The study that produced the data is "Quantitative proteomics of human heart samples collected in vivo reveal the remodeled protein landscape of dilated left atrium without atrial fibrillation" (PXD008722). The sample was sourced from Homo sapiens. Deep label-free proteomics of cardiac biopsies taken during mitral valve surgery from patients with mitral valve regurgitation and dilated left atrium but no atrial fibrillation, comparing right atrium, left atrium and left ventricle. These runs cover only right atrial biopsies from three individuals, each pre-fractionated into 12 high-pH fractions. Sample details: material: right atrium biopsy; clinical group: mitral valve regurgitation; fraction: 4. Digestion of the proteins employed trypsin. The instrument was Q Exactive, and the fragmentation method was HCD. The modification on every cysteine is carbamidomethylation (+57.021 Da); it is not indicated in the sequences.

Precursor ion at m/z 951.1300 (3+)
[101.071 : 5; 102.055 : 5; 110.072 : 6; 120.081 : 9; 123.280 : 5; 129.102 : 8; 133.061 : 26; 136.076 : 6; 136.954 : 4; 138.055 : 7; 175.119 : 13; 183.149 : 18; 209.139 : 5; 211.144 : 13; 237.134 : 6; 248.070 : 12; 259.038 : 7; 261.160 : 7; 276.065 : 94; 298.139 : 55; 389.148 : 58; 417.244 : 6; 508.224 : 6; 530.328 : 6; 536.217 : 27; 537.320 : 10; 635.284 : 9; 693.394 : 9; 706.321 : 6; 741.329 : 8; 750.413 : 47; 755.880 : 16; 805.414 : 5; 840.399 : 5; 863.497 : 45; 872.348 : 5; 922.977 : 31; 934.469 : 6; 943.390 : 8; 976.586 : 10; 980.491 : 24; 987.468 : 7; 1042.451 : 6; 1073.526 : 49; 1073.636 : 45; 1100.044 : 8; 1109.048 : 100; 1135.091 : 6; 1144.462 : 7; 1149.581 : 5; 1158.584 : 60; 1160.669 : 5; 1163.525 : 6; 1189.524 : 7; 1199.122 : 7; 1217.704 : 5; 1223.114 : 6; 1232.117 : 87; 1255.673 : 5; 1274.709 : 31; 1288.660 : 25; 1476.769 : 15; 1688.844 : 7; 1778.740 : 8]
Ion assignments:
imm. E	102.055
imm. F	120.081
imm. Y	136.076
y1	175.119
int PI-CO	183.149
int PI	211.144
a2	248.070
int IF	261.160
b2	276.065
b3	389.148
y3	417.244
a4	508.224
y4	530.328
b4	536.217
y9^2	537.320
b5	635.284
y5	693.394
b6	706.321
y6	750.413
y7	863.497
y17^2	922.977
y8	976.586
y18^2	980.491
y19^2	1073.526
y9	1073.636
y20-H2O^2	1100.044
y20^2	1109.048
y21-H2O^2	1149.581
y21^2	1158.584
y10	1160.669
b9	1163.525
y22-H2O^2	1223.114
y22^2	1232.117
y12	1274.709
y23^2	1288.660
y14	1476.769
y16	1688.844
b16	1778.740
Suggested sequence: DCIFVAWDRPDSDGGSPIIGYLIER, probability 99%
Modifications: only the fixed ones | Chemical formula: C127H191N33O40S | Explained intensity: 80% | Cleavages seen: 19 of 24 | Species: Homo sapiens | Order not fixed by the main ion series: D1-C2, P10-D11, S12-D13, I23-E24